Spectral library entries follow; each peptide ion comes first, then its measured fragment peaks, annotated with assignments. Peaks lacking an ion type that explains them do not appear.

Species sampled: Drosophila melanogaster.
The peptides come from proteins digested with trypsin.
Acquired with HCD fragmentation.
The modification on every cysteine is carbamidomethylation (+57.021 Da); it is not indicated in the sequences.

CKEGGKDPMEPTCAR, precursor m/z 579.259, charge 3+
175.120 = 161 y1
289.134 = 230 b2
507.232 = 102 y4
604.290 = 999 y5
715.320 = 95 y6-H2O
733.332 = 314 y6
864.376 = 190 y7
961.425 = 389 y8
Match confidence: secure